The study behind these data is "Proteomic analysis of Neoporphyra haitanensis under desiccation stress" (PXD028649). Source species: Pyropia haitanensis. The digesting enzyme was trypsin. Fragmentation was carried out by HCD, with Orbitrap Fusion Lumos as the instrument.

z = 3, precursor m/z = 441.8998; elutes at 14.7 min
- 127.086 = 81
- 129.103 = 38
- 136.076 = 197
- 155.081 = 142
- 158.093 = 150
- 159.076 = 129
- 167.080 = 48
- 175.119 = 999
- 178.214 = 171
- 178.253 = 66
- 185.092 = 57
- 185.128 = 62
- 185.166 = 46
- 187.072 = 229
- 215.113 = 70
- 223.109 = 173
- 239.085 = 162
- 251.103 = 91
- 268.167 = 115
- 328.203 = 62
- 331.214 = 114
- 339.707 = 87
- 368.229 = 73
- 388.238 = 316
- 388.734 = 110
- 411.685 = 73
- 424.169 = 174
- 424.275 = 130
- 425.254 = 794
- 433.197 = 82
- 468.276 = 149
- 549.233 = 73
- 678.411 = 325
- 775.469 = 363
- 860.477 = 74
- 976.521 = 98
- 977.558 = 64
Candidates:
- PSYSNPPLHGVR: 99%
Modified residues: none
Elemental formula: C59H90N18O17
Share of listed intensity explained: 52%
Backbone bonds with an ion: 7 of 11
Source protein: Uncharacterized protein (I4F81_004510, A0ACC3BWH6)
Neutral mass: 1322.678 Da
Order not fixed by the main ion series: P1-S2, S4-N5, P7-L8, G10-V11
Fragment matches: Imm-Y at 136.076 | y1-NH3+ at 158.093 | b2-H2O+ at 167.080 | y1+ at 175.119 | b2+ at 185.092 | internal-SY-CO at 223.109 | internal-SY at 251.103 | y3+ at 331.214 | y6++ at 339.707 | y7++ at 388.238 | y4+ at 468.276 | b5+ at 549.233 | y6+ at 678.411 | y7+ at 775.469 | y9+ at 976.521